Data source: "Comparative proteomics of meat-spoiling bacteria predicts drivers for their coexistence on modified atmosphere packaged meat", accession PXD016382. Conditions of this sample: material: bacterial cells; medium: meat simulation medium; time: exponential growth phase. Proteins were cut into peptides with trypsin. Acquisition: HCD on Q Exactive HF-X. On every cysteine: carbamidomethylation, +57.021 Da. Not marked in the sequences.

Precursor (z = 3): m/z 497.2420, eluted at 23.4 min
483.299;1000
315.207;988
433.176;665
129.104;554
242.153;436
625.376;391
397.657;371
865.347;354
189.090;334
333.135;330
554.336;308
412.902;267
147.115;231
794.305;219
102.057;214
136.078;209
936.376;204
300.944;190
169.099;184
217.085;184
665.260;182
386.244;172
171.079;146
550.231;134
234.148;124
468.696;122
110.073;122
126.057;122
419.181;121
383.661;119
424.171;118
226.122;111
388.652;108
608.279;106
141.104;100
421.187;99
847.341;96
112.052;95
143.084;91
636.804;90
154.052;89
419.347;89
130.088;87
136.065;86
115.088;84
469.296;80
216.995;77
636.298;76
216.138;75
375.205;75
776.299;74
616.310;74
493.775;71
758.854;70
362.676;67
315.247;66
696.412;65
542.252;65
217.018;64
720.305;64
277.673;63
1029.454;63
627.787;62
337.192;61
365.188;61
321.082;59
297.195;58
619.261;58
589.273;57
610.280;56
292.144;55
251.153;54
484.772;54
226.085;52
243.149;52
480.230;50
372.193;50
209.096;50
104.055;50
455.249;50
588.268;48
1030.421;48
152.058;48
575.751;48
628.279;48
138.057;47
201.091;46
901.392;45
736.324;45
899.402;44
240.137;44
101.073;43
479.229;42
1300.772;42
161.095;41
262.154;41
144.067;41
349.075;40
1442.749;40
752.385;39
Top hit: PGHEEDEAAAPAPAK
Reliability: confident
PTMs: none | Molecular formula: C63H96N18O24 | Monoisotopic mass: 1488.6845 Da | Share of listed intensity explained: 63% | Bond coverage: 11 of 14 | Neutral mass: 1488.704 Da | Specificity: one end was not made by the enzyme | Stretches of unproven order: P1-H3, P13-A14
Matched peaks: 147.12: y1+ | 315.21: y3+ | 386.24: y4+ | 483.30: y5+ | 242.15: y5++ | 554.34: y6+ | 277.67: y6++ | 625.38: y7+ | 696.41: y8+ | 292.14: b3+ | 421.19: b4+ | 550.23: b5+ | 665.26: b6+ | 333.14: b6++ | 794.31: b7+ | 397.66: b7++ | 865.35: b8+ | 433.18: b8++ | 936.38: b9+ | 468.70: b9++ | 129.10: y1-H2O+ | 130.09: y1-NH3+ | 297.20: y3-H2O+ | 776.30: b7-H2O+ | 388.65: b7-H2O++ | 847.34: b8-H2O+ | 424.17: b8-H2O++ | 627.79: b13-H2O++ | 115.09: internal AA-CO | 141.10: internal AP-CO | 143.08: internal AA | 169.10: internal AP | 201.09: internal EA | 240.14: internal AAP | 337.19: internal APAP | 102.06: imm. E | 110.07: imm. H